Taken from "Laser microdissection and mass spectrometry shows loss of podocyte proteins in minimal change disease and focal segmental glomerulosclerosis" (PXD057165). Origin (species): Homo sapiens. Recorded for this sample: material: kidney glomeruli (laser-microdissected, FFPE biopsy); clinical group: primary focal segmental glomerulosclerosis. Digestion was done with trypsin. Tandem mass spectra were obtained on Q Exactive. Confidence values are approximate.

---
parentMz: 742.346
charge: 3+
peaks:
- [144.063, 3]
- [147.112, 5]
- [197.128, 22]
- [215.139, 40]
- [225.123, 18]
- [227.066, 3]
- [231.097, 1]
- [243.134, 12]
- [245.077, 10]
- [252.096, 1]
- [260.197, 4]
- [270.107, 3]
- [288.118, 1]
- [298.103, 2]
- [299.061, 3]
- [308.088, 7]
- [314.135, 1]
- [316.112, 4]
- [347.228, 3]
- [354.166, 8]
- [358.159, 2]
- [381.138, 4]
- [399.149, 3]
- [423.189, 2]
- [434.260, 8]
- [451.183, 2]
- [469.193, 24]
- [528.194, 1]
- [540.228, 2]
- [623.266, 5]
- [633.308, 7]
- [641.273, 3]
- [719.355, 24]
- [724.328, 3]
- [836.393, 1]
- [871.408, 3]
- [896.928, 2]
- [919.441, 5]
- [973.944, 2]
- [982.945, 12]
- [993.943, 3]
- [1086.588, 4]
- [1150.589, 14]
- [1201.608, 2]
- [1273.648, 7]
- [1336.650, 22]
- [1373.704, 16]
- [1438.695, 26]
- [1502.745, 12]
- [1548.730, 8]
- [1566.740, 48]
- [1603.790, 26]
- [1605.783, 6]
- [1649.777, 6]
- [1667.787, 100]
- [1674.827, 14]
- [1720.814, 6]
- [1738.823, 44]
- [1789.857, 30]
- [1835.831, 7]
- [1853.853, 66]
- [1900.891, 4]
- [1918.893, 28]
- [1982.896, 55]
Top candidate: ELEDATETADAM(+15.99)NREVSSLK, very high
Mods: oxidation on M12
Chemical formula: C89H149N25O39S
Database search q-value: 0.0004
Precursor neutral mass: 2224.016 Da
Residues the ladder does not order: E1-L2, A11-V16
Explained peaks: 1667.787 y15; 1853.853 y17; 1982.896 y18; 1566.740 y14; 1738.823 y16; 215.139 a2; 1789.857 y17-CH4SO; 1918.893 y18-CH4SO; 1603.790 y15-CH4SO; 469.193 b4-H2O; 719.355 y13 2+; 1336.650 y12; 225.123 b2-H2O; 1373.704 y13-CH4SO; 1150.589 y10; 1674.827 y16-CH4SO; 1502.745 y14-CH4SO; 982.945 y18-H2O 2+; 243.134 b2; 245.077 int(ED); 434.260 y4; 354.166 b3-H2O; 1548.730 y14-H2O; 1835.831 y17-H2O; 633.308 y11 2+; 1720.814 y16-H2O; 1649.777 y15-H2O; 147.112 y1; 1086.588 y10-CH4SO; 316.112 int(EDA); 260.197 y2; 227.066 int(ED-H2O); 347.228 y3; 270.107 int(DAT-H2O); 641.273 b6-H2O; 298.103 int(EDA-H2O); 540.228 b5-H2O; 358.159 int(LED); 1201.608 y11-CH4SO; 288.118 int(DAT); 231.097 int(TE)